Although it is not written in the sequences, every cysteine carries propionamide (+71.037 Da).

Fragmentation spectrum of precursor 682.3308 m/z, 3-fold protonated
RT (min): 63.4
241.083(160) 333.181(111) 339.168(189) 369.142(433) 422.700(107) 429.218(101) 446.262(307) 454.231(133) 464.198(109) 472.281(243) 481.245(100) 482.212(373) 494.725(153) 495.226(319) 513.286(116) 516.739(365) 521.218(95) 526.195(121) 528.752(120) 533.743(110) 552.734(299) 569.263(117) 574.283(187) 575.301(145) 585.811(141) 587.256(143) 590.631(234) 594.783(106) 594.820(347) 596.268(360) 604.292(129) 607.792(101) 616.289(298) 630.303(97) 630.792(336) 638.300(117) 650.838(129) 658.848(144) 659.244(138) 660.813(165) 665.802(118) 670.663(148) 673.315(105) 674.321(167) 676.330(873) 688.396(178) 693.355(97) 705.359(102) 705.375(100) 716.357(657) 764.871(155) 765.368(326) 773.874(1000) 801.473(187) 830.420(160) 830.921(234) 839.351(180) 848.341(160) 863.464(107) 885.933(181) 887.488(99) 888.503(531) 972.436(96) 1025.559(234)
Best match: QEQIDN[Deamidated]QYHSLLELGEK
ID confidence: 95%
Formula: C88H137N23O33 | Theoretical neutral mass: 2043.9749 Da | Backbone bonds with an ion: 12 of 16 | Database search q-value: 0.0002 | Protein match: Isoform 3 of Spectrin alpha chain, non-erythrocytic 1 (SPTAN1, Q13813-3) | Protein positions: 1046-1062 | Protein's organism: Homo sapiens | Measured neutral mass: 2043.971 Da | Order not fixed by the main ion series: Q1-Q3, G15-K17
Marked peaks: b2-NH3 (241.083); y3 (333.181); b3-NH3 (369.142); y4 (446.262); b4-H2O (481.245); y9++ (513.286); y5 (575.301); y10-H2O++ (585.811); y10++ (594.820); b5-H2O (596.268); y11++ (658.848); precursor-H2O+++ (676.330); y6 (688.396); y12++ (716.357); y13-H2O++ (764.871); y13-NH3++ (765.368); y13++ (773.874); y7 (801.473); y14++ (830.420); y14++ isotope (830.921); b7-H2O (839.351); y15-NH3++ (885.933); y8 (888.503); y9 (1025.559)

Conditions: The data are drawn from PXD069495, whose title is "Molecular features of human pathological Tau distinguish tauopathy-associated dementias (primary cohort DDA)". The sample under study is from Homo sapiens. Sample details: material: cerebral cortex; clinical group: Alzheimer disease; extract: sarkosyl-insoluble fraction. The proteins had been digested by trypsin. Acquisition was done on timsTOF Pro.